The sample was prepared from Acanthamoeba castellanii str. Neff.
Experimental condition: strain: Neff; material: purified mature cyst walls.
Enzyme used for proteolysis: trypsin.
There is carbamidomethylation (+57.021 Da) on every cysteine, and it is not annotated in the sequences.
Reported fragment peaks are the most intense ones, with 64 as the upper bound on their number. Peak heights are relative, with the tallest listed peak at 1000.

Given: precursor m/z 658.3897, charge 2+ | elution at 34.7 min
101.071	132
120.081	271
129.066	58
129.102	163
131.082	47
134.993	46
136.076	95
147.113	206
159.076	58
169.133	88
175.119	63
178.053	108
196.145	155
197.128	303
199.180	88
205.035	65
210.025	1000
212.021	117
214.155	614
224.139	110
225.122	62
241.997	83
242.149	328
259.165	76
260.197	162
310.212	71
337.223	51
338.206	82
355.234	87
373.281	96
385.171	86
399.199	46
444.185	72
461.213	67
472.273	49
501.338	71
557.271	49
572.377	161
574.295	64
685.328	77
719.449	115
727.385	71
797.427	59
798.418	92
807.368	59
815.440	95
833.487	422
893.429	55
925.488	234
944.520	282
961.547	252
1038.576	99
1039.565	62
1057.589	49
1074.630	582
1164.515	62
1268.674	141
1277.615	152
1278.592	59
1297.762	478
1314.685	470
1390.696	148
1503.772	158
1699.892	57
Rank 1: QILQNFAQILK (prob. 99%)
Elemental formula: C61H102N16O16 | Calculated monoisotopic mass: 1314.7660 Da | Precursor mass error: -0.9 ppm | Explained intensity: 50% | Backbone bonds with an ion: 9 of 10 | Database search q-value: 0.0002 | Protein: COP9 signalosome complex subunit 4 (ACA1_198570, L8H5C2) | Protein's organism: Acanthamoeba castellanii | Measured neutral mass: 1314.765 Da
Peak assignments: 214.155 -> a2 | 1074.630 -> y9 | 833.487 -> y7 | 242.149 -> b2 | 944.520 -> y8-NH3 | 120.081 -> imm F | 961.547 -> y8 | 925.488 -> b8-H2O | 147.113 -> y1 | 129.102 -> y1-H2O | 260.197 -> y2 | 572.377 -> y5 | 101.071 -> a1 | 719.449 -> y6 | 224.139 -> b2-H2O | 1038.576 -> b9-H2O | 373.281 -> y3 | 815.440 -> b7 | 798.418 -> b7-NH3 | 355.234 -> b3 | 338.206 -> b3-NH3 | 501.338 -> y4 | 461.213 -> internal QNFA | 1039.565 -> b9-NH3 | 225.122 -> b2-NH3 | 797.427 -> b7-H2O | 337.223 -> b3-H2O